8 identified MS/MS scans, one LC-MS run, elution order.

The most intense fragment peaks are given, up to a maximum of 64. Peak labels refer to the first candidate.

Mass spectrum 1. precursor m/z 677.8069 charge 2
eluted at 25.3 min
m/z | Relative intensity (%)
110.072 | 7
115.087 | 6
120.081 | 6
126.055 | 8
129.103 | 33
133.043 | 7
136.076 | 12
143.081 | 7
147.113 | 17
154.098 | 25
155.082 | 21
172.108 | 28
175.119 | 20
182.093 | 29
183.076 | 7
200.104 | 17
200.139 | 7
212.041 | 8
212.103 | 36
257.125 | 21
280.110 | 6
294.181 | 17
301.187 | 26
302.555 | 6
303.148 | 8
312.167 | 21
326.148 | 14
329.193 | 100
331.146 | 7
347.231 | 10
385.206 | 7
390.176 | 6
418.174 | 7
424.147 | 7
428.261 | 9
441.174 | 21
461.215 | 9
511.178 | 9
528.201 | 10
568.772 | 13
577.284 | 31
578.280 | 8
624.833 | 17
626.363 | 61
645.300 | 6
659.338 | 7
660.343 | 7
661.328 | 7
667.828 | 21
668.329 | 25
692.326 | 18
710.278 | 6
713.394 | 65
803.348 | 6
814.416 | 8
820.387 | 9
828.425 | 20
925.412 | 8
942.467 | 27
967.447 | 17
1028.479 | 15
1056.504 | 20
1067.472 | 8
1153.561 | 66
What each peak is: 147.113 -> y1, 303.148 -> y6(2+), 692.326 -> y7, 820.387 -> y8, 967.447 -> y9, 143.081 -> b2, 257.125 -> b3, 129.103 -> y1-H2O, 803.348 -> y8-NH3, 115.087 -> a2, 120.081 -> imm. F
ID: AANMFQSNGSAEK [0.90]
Calculated monoisotopic mass: 1353.5983 Da | Organism: Tenebrio molitor | Precursor neutral mass: 1353.599 Da

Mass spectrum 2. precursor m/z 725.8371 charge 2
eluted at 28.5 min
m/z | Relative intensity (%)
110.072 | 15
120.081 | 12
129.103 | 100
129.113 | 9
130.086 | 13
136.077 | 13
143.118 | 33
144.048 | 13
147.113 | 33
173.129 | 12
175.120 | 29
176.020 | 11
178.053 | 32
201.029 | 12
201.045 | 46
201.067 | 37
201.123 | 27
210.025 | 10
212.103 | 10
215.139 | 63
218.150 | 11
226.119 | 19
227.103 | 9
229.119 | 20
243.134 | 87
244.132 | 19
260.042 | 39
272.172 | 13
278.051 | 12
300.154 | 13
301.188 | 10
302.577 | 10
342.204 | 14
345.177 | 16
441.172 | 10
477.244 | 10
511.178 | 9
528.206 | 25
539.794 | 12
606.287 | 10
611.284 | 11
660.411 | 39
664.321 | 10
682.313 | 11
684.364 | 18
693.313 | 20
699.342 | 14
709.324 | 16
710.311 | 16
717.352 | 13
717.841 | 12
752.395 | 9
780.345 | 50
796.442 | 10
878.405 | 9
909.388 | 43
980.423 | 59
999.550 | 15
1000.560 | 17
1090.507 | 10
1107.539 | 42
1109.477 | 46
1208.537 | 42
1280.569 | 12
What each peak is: 175.120 -> y1, 477.244 -> y4, 606.287 -> y5, 693.313 -> y6, 780.345 -> y7, 909.388 -> y8, 980.423 -> y9, 1109.477 -> y10, 1208.537 -> y11, 243.134 -> b2, 342.204 -> b3, 215.139 -> a2, 300.154 -> internal VEA, 129.113 -> imm. R
ID: IEVEAESSETNSR [0.99]
Calculated monoisotopic mass: 1449.6583 Da | Organism: Tenebrio molitor | Precursor neutral mass: 1449.660 Da

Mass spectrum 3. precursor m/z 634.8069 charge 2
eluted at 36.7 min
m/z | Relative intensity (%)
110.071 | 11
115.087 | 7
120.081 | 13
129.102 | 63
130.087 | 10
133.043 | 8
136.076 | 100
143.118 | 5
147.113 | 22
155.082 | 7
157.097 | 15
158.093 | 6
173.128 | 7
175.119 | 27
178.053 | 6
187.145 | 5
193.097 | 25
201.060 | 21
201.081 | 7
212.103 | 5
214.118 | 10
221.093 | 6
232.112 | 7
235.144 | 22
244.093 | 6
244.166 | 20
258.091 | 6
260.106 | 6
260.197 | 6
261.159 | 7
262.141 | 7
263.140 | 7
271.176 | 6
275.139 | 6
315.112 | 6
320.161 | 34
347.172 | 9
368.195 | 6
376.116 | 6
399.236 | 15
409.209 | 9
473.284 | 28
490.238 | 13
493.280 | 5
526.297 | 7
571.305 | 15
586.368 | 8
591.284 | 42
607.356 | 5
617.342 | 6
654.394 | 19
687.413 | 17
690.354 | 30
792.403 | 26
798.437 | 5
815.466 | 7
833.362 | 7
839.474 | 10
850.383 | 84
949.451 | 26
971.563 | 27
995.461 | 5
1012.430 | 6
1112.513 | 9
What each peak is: 175.119 -> y1, 490.238 -> y4, 591.284 -> y5, 690.354 -> y6, 850.383 -> y7, 949.451 -> y8, 1112.513 -> y9, 157.097 -> b2, 320.161 -> b3, 158.093 -> y1-NH3, 833.362 -> y7-NH3, 129.102 -> a2, 232.112 -> internal VC[Carbamidomethyl]-CO, 235.144 -> internal VY-CO, 260.106 -> internal VC[Carbamidomethyl], 263.140 -> internal VY, 133.043 -> imm. C(cam), 136.076 -> imm. Y
ID: GVYVC[Carbamidomethyl]VTSNNR [0.99]
Calculated monoisotopic mass: 1267.5979 Da | Organism: Tenebrio molitor | Precursor neutral mass: 1267.599 Da

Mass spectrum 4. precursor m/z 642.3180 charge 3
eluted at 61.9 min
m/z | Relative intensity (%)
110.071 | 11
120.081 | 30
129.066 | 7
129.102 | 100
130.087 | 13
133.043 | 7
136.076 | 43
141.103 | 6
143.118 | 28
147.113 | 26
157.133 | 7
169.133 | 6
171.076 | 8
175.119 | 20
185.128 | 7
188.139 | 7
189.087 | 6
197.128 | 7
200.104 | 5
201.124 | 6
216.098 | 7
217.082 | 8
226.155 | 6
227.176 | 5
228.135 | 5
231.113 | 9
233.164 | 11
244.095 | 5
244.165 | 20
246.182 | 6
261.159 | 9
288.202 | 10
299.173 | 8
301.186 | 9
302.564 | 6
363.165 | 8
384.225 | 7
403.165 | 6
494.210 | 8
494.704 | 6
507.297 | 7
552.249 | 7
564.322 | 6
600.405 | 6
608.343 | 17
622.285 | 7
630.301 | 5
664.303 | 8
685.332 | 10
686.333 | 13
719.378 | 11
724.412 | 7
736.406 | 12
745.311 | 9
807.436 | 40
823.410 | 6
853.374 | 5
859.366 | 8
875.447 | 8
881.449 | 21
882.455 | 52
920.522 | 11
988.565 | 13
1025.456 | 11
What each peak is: 147.113 -> y1, 246.182 -> y2, 197.128 -> y3(2+), 507.297 -> y4, 608.343 -> y5, 736.406 -> y6, 807.436 -> y7, 920.522 -> y8, 129.102 -> y1-H2O, 130.087 -> y1-NH3, 719.378 -> y6-NH3, 630.301 -> b5-NH3, 745.311 -> b6-NH3, 859.366 -> b7-NH3, 494.210 -> b8-H2O(2+), 494.704 -> b8-NH3(2+), 363.165 -> internal TNF, 120.081 -> imm. F
ID: QFKQDDNELAQTNFVK [0.99]
Calculated monoisotopic mass: 1923.9327 Da | Organism: Tenebrio molitor | Precursor neutral mass: 1923.932 Da

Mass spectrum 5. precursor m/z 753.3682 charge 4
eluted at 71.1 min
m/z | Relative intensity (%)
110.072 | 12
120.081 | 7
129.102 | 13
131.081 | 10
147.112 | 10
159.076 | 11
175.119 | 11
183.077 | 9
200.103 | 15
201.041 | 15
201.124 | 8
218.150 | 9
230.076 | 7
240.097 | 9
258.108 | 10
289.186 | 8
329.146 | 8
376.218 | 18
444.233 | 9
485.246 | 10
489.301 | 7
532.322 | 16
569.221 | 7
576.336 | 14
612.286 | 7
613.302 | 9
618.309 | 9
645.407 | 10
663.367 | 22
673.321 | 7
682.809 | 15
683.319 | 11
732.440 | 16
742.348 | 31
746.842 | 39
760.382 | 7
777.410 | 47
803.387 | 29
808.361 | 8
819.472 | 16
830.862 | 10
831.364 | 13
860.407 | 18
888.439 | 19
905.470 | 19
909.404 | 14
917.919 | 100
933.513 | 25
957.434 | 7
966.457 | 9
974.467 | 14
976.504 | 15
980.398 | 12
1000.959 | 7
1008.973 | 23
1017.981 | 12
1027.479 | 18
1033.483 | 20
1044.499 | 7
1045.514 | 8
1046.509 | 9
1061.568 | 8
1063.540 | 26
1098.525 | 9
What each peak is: 147.112 -> y1, 218.150 -> y2, 289.186 -> y3, 376.218 -> y4, 489.301 -> y5, 576.336 -> y6, 663.367 -> y7, 777.410 -> y8, 905.470 -> y9, 976.504 -> y10, 1063.540 -> y11, 888.439 -> y17(2+), 485.246 -> b4, 613.302 -> b5, 742.348 -> b6, 1027.479 -> b9, 1098.525 -> b10, 682.809 -> b12(2+), 746.842 -> b13(2+), 803.387 -> b14(2+), 860.407 -> b15(2+), 917.919 -> b16(2+), 612.286 -> b16(3+), 974.467 -> b17(2+), 1017.981 -> b18(2+), 129.102 -> y1-H2O, 201.124 -> y2-NH3, 760.382 -> y8-NH3, 444.233 -> y9-H2O(2+), 1045.514 -> y11-H2O, 1046.509 -> y11-NH3, 909.404 -> b16-NH3(2+), 1008.973 -> b18-H2O(2+), 1044.499 -> b19-H2O(2+), 131.081 -> internal SA-CO, 159.076 -> internal SA, 200.103 -> internal QA, 230.076 -> internal ND, 240.097 -> internal EQ-H2O, 258.108 -> internal EQ, 329.146 -> internal QAE, 110.072 -> imm. H
ID: RQAEQELGDAHEQLNDLSAQNSSLSAAK [0.99]
Calculated monoisotopic mass: 3009.4388 Da | Organism: Tenebrio molitor | Precursor neutral mass: 3009.444 Da

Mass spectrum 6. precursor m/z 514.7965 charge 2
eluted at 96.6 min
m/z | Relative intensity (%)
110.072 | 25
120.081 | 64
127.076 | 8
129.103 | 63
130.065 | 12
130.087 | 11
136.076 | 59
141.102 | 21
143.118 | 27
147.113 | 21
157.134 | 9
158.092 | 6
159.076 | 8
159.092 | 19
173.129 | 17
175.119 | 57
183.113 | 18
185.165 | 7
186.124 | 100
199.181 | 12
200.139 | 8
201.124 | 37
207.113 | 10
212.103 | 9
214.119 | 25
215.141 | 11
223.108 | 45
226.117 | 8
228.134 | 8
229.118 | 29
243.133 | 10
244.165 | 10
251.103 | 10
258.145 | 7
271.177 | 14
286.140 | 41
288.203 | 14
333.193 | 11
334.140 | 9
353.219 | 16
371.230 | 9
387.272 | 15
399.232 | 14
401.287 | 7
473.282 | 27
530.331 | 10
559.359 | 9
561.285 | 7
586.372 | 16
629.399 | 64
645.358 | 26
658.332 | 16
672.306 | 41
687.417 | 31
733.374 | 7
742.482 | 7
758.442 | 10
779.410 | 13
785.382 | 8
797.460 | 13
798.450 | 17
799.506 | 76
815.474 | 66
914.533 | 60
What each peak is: 175.119 -> y1, 288.203 -> y2, 559.359 -> y5, 687.417 -> y6, 914.533 -> y8, 228.134 -> b2, 158.092 -> y1-NH3, 271.177 -> y2-NH3, 200.139 -> a2
ID: NLNQLTGLR [0.90]
Calculated monoisotopic mass: 1027.5774 Da | Precursor neutral mass: 1027.578 Da
Probably co-isolated: LDGLLEVIR (2+), giving 229.118 -> b2, 286.140 -> b3, 387.272 -> y3, 629.399 -> y5, 742.482 -> y6, 799.506 -> y7

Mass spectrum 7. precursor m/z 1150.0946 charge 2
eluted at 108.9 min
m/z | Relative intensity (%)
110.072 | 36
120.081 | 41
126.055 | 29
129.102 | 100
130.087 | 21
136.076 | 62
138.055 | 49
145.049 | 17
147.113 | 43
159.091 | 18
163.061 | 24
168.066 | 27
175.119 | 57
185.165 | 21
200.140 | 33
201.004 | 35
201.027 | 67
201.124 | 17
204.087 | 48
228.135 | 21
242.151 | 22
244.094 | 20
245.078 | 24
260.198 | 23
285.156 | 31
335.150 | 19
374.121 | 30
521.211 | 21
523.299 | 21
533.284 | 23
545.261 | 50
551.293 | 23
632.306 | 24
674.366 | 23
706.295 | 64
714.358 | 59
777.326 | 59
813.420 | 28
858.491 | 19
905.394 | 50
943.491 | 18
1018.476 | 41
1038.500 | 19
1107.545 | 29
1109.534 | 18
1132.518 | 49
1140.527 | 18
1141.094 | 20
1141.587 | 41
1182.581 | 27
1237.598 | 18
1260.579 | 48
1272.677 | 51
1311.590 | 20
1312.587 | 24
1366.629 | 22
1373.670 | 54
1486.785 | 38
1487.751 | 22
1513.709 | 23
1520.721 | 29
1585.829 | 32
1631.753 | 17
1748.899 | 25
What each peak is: 147.113 -> y1, 260.198 -> y2, 674.366 -> y6, 858.491 -> y8, 1486.785 -> y14, 1585.829 -> y15, 1748.899 -> y16, 943.491 -> y17(2+), 242.151 -> b3, 551.293 -> b6, 714.358 -> b7, 813.420 -> b8, 129.102 -> y1-H2O, 130.087 -> y1-NH3, 533.284 -> b6-H2O, 523.299 -> a6, 1141.094 -> precursor-H2O(2+), 1141.587 -> precursor-NH3(2+), 110.072 -> imm. H, 136.076 -> imm. Y
ID: AGIATHYVNSANLEALEGDLLK [0.90]
Calculated monoisotopic mass: 2298.1856 Da | Organism: Tenebrio molitor | Precursor neutral mass: 2298.175 Da

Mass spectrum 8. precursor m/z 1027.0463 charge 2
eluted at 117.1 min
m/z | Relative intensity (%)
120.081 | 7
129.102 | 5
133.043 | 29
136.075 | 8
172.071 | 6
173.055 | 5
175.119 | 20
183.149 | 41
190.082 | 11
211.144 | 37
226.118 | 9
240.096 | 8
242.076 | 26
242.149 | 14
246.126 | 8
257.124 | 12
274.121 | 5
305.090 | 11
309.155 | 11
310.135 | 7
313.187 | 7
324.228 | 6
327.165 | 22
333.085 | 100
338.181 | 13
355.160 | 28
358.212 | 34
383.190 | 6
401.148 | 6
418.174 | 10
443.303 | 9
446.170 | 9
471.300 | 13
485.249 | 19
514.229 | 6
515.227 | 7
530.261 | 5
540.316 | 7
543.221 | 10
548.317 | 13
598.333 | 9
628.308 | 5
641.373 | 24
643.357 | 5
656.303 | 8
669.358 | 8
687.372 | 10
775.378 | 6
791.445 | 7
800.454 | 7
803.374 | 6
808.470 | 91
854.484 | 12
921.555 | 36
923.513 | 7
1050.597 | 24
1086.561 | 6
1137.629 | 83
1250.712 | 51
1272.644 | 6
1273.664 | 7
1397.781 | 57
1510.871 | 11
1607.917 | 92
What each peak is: 175.119 -> y1, 338.181 -> y2, 485.249 -> y3, 598.333 -> y4, 808.470 -> y6, 921.555 -> y7, 1050.597 -> y8, 1137.629 -> y9, 1250.712 -> y10, 1397.781 -> y11, 1510.871 -> y12, 1607.917 -> y13, 173.055 -> b2, 333.085 -> b3, 446.170 -> b4, 543.221 -> b5, 656.303 -> b6, 803.374 -> b7, 791.445 -> y6-NH3, 305.090 -> a3, 418.174 -> a4, 515.227 -> a5, 628.308 -> a6, 775.378 -> a7, 183.149 -> internal LP-CO, 211.144 -> internal LP, 246.126 -> internal C[Carbamidomethyl]L-CO, 274.121 -> internal C[Carbamidomethyl]L, 324.228 -> internal LPI, 358.212 -> internal PIF, 687.372 -> internal PIFLSE, 120.081 -> imm. F, 133.043 -> imm. C(cam), 136.075 -> imm. Y
ID: GDC[Carbamidomethyl]LPIFLSEIPLLFYR [0.99]
Calculated monoisotopic mass: 2052.0754 Da | Organism: Tenebrio molitor | Precursor neutral mass: 2052.078 Da

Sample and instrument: Taxon: Tenebrio molitor. Experimental condition: material: ovary; time: 1 days post-eclosion. Proteins were proteolysed with trypsin. These are HCD spectra acquired on Q Exactive HF.